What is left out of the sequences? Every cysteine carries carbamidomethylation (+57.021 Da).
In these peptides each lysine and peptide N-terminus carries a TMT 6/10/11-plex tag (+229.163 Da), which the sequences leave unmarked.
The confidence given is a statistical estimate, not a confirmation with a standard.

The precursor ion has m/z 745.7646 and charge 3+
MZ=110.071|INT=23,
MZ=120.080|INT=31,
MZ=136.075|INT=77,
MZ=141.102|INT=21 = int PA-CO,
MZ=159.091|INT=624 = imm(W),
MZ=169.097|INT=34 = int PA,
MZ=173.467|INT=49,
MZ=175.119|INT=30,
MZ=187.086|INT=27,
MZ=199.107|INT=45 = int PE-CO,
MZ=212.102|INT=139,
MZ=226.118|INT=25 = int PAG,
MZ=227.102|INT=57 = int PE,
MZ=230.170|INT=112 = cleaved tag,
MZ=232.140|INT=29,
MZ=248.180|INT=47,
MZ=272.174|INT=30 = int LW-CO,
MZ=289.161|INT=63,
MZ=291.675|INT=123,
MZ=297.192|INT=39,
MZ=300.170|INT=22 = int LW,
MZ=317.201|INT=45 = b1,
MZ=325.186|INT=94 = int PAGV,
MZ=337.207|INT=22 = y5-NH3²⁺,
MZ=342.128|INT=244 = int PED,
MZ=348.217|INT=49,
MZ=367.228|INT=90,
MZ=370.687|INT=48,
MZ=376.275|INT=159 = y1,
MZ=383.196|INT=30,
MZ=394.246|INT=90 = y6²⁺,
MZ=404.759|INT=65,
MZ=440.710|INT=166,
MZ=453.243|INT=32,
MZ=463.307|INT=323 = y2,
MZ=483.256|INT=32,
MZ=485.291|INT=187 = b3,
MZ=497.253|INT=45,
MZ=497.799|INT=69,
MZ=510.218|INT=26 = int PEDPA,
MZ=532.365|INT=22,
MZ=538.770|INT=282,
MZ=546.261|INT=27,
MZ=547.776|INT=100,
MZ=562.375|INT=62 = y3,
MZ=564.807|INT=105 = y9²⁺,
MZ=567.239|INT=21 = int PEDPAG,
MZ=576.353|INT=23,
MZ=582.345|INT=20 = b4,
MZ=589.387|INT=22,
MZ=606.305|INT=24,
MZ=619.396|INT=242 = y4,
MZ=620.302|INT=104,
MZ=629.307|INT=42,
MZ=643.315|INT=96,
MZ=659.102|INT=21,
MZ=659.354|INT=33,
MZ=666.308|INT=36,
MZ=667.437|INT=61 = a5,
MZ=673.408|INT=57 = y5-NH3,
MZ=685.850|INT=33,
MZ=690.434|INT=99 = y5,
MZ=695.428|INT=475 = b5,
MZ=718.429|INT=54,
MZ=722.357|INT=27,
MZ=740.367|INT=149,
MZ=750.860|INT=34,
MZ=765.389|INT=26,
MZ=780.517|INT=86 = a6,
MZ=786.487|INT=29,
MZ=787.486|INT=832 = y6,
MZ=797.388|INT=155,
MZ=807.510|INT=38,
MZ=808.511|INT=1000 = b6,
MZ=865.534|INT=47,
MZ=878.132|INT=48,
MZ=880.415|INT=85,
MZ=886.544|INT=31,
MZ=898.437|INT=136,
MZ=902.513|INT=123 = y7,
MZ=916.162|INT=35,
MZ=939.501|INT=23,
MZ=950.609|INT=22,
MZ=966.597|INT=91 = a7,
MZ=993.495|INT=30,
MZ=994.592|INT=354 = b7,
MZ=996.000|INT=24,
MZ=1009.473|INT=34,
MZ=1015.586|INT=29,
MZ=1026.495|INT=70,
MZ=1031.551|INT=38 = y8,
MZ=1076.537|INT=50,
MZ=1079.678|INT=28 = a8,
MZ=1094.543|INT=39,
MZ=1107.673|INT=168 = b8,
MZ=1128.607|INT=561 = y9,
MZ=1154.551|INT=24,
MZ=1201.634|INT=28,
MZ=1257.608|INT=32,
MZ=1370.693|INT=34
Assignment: SPAPLLWIPEDPAGVSK
Certainty: near certain
Not ruled out: nothing close
Calculated monoisotopic mass: 2234.2717 Da; Precursor error: +0.1 ppm; Matched intensity: 65%; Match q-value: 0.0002; Precursor neutral mass: 2234.272 Da; Order taken from the database: P2-A3
Probably co-isolated: TITLEVESSDTIENVK, charge 3, m/z 746.08; its peaks: y3 589.387, y4 718.429, b6 886.544, b7 1015.586

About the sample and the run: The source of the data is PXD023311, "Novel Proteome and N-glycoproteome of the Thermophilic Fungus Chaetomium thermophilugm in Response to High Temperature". The origin of the sample is Thermochaetoides thermophila. Conditions of this sample: strain: CGMCC 3.17990; material: mycelium; medium: CCM medium; time: 3 days growth; temperature: 30, 50 and 55 °C mixed in one TMT set; fraction: 9. The peptides result from digestion with trypsin. MS instrument: Q Exactive Plus | fragmentation: HCD.